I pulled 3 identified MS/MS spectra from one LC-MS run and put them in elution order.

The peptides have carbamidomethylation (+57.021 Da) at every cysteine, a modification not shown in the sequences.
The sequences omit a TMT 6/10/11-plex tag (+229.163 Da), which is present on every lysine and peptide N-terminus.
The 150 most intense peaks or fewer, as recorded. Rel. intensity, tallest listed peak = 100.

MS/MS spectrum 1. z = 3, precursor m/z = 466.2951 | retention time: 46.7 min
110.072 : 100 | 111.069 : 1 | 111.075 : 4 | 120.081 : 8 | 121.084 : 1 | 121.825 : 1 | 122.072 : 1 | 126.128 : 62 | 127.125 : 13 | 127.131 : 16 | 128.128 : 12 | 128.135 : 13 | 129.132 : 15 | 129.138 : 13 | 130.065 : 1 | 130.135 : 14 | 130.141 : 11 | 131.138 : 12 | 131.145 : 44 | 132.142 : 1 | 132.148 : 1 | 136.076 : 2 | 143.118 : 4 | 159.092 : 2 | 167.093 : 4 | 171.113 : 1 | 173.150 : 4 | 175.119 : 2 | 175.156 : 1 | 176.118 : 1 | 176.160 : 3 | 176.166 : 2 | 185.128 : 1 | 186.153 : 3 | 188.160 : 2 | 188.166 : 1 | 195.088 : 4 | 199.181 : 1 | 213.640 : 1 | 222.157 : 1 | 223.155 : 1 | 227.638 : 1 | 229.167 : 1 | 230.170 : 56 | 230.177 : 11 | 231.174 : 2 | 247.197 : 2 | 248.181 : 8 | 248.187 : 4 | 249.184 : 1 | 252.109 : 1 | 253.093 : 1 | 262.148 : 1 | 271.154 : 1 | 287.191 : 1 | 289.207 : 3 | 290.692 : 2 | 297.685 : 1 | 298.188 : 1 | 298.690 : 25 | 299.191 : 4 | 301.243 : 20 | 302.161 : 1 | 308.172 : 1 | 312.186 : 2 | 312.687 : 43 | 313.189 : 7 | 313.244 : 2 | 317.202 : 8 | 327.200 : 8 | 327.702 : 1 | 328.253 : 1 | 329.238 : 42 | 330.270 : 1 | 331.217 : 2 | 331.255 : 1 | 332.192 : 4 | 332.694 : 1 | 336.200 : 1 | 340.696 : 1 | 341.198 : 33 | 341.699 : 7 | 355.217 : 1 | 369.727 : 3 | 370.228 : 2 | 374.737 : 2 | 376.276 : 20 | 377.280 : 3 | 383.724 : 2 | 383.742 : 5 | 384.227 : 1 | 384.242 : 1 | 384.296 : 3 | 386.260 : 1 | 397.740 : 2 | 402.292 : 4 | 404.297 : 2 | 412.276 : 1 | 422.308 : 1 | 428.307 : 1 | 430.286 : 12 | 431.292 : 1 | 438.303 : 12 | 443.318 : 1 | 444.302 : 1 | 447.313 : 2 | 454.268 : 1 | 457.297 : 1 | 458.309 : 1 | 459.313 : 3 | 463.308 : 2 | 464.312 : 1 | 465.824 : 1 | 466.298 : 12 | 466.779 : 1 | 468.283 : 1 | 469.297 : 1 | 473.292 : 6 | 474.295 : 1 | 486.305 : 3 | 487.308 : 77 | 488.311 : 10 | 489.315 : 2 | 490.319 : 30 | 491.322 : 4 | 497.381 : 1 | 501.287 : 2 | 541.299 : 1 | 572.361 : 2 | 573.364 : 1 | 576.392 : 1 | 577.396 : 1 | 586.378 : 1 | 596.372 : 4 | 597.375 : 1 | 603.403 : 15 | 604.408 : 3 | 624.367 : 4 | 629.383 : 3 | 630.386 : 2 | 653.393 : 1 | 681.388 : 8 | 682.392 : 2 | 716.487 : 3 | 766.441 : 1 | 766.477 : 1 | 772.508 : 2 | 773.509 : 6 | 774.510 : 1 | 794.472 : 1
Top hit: SLGHGLINK (confident)
Explained peaks: 110.072 H immonium, 111.075 H immonium+i, 126.128 reporter ion, 127.125 reporter ion, 127.131 reporter ion, 128.128 reporter ion, 128.135 reporter ion, 129.132 reporter ion, 129.138 reporter ion, 130.135 reporter ion, 130.141 reporter ion, 131.138 reporter ion, 131.145 reporter ion, 132.142 reporter ion+i, 132.148 reporter ion+i, 143.118 internal-LG-CO, 167.093 internal-GH-CO, 171.113 internal-LG, 195.088 internal-GH, 230.170 cleaved tag, 231.174 cleaved tag+i, 252.109 internal-GHG, 289.207 a1, 308.172 internal-LGH, 312.687 b4^2, 313.189 b4^2+i, 317.202 b1, 332.192 b5-H2O^2, 332.694 b5-H2O^2+i, 341.198 b5^2, 341.699 b5^2+i, 376.276 y1, 377.280 y1+i, 397.740 b6^2, 402.292 a2, 412.276 b2-H2O, 430.286 b2, 431.292 b2+i, 459.313 a3, 466.298 precursor^3, 469.297 b3-H2O, 473.292 y2-NH3, 474.295 y2-NH3+i, 487.308 b3, 488.311 b3+i, 489.315 b3+2i, 490.319 y2, 491.322 y2+i, 586.378 y3-NH3, 596.372 a4, 597.375 a4+i, 603.403 y3, 604.408 y3+i, 624.367 b4, 653.393 a5, 681.388 b5, 682.392 b5+i, 716.487 y4, 766.477 a6, 773.509 y5, 774.510 y5+i, 794.472 b6

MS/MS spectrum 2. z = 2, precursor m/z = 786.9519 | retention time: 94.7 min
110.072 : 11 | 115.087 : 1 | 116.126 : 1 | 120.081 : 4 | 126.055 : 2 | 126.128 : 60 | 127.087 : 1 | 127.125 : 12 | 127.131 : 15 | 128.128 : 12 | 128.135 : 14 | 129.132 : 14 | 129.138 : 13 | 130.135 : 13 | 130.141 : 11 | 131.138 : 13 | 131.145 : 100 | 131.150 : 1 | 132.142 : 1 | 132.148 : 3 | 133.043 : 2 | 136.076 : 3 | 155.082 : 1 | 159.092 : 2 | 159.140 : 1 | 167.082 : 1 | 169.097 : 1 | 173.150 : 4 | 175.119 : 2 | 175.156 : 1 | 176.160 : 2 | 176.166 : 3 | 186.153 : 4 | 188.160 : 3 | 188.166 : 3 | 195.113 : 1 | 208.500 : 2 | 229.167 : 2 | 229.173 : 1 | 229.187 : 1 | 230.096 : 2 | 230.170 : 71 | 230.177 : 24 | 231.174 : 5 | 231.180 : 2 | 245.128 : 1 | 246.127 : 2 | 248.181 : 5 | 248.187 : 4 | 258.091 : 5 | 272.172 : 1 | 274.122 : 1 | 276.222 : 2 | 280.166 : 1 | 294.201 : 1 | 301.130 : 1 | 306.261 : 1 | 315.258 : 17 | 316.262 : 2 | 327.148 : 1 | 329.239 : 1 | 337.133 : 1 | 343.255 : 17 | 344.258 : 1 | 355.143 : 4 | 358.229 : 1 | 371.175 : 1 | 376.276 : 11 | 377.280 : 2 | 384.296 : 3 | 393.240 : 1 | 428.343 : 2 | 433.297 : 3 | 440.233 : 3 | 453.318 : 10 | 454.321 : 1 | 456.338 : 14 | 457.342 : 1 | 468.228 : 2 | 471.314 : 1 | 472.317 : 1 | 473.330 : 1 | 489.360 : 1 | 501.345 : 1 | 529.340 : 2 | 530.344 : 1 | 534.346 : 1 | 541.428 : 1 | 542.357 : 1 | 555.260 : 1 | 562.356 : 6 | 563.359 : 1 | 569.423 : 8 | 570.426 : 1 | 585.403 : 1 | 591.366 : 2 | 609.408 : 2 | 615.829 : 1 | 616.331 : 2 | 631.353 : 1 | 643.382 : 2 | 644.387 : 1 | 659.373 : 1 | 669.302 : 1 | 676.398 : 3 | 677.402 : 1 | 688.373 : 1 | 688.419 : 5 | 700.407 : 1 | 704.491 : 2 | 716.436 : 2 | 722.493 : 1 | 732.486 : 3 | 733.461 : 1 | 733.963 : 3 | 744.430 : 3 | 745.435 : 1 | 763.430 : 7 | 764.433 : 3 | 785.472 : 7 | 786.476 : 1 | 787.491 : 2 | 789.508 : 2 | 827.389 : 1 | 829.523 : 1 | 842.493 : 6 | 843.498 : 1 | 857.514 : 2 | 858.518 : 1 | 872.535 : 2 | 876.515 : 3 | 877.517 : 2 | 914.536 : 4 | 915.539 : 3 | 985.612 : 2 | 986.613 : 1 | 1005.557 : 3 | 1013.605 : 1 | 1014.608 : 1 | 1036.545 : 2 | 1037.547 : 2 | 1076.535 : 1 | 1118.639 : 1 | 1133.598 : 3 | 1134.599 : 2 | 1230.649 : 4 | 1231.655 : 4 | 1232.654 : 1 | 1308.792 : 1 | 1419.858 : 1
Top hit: IPPCISNWK (confident)
Explained peaks: 126.128 reporter ion, 127.125 reporter ion, 127.131 reporter ion, 128.128 reporter ion, 128.135 reporter ion, 129.132 reporter ion, 129.138 reporter ion, 130.135 reporter ion, 130.141 reporter ion, 131.138 reporter ion, 131.145 reporter ion, 131.150 reporter ion, 132.142 reporter ion+i, 132.148 reporter ion+i, 133.043 C(cam) immonium, 159.092 W immonium, 230.170 cleaved tag, 231.174 cleaved tag+i, 315.258 a1, 316.262 a1+i, 343.255 b1, 344.258 b1+i, 355.143 internal-PPC, 371.175 internal-PCI, 376.276 y1, 377.280 y1+i, 468.228 internal-PPCI, 555.260 internal-PPCIS, 562.356 y2, 563.359 y2+i, 615.829 y8^2, 616.331 y8^2+i, 659.373 y3-NH3, 669.302 internal-PPCISN, 676.398 y3, 677.402 y3+i, 763.430 y4, 764.433 y4+i, 876.515 y5, 877.517 y5+i, 1036.545 y6, 1037.547 y6+i, 1133.598 y7, 1134.599 y7+i, 1230.649 y8, 1231.655 y8+i, 1232.654 y8+2i

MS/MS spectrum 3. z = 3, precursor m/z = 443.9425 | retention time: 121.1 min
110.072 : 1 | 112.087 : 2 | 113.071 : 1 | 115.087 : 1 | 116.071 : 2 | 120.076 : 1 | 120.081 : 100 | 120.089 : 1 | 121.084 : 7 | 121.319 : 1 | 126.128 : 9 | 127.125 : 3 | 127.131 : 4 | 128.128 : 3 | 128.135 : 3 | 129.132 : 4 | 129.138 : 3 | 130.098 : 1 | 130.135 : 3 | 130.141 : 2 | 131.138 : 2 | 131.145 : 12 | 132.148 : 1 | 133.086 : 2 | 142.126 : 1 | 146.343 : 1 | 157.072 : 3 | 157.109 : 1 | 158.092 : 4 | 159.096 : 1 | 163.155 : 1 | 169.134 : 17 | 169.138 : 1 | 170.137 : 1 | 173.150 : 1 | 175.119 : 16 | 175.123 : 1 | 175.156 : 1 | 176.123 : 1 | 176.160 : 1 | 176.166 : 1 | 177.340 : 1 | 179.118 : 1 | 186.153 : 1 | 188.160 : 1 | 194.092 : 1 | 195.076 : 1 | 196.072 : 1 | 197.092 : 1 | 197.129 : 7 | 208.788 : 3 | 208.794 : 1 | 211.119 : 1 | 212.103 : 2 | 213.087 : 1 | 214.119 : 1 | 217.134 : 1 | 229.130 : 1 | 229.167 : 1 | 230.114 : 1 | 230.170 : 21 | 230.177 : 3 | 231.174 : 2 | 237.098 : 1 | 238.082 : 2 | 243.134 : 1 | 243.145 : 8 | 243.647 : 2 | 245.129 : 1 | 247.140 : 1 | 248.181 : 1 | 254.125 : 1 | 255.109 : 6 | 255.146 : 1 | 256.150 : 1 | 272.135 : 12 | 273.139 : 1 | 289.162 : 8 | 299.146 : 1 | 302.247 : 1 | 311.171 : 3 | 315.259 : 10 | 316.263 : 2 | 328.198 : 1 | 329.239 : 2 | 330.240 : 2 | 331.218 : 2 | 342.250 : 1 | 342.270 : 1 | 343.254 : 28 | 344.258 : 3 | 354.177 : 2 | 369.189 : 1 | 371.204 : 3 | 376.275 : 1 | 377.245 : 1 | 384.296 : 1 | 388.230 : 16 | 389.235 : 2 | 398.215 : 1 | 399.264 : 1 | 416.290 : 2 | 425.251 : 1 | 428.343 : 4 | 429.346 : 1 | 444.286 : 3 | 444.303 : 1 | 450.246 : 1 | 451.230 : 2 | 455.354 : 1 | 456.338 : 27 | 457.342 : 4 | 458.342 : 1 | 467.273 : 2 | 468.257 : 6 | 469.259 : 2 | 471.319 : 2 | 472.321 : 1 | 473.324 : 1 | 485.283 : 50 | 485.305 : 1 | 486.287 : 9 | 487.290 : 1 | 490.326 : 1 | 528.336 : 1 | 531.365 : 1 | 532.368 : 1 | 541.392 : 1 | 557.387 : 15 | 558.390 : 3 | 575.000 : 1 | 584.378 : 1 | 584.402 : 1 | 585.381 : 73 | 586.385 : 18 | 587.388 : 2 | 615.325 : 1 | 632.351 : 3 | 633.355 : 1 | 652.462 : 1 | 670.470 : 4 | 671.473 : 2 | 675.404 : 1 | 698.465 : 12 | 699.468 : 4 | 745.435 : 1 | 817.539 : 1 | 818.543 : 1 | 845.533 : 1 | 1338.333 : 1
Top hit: LLELFPVNR (confident)
Explained peaks: 112.087 R-NH3 immonium, 120.081 F immonium, 121.084 F immonium+i, 126.128 reporter ion, 127.125 reporter ion, 127.131 reporter ion, 128.128 reporter ion, 128.135 reporter ion, 129.132 reporter ion, 129.138 reporter ion, 130.135 reporter ion, 130.141 reporter ion, 131.138 reporter ion, 131.145 reporter ion, 132.148 reporter ion+i, 157.109 y1-H2O, 158.092 y1-NH3, 159.096 y1-NH3+i, 169.134 internal-PV-CO, 170.137 internal-PV-CO+i, 175.119 y1, 176.123 y1+i, 197.129 internal-PV, 214.119 internal-VN, 217.134 internal-FP-CO, 230.170 cleaved tag, 231.174 cleaved tag+i, 243.134 internal-LE, 243.145 y4^2, 243.647 y4^2+i, 245.129 internal-FP, 272.135 y2-NH3, 273.139 y2-NH3+i, 289.162 y2, 311.171 internal-PVN, 315.259 a1, 316.263 a1+i, 343.254 b1, 344.258 b1+i, 371.204 y3-NH3, 388.230 y3, 389.235 y3+i, 428.343 a2, 429.346 a2+i, 456.338 b2, 457.342 b2+i, 458.342 b2+2i, 467.273 y4-H2O, 468.257 y4-NH3, 469.259 y4-NH3+i, 485.283 y4, 486.287 y4+i, 487.290 y4+2i, 557.387 a3, 558.390 a3+i, 585.381 b3, 586.385 b3+i, 587.388 b3+2i, 615.325 y5-NH3, 632.351 y5, 633.355 y5+i, 670.470 a4, 671.473 a4+i, 698.465 b4, 699.468 b4+i, 745.435 y6, 817.539 a5, 818.543 a5+i, 845.533 b5

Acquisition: Taxon: Homo sapiens. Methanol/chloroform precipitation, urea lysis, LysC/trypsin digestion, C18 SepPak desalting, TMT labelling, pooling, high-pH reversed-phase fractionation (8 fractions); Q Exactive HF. Experimental condition: run type: fraction series; material: cells; fraction: 8. Digestion of the proteins employed trypsin. Acquired on Q Exactive HF with HCD.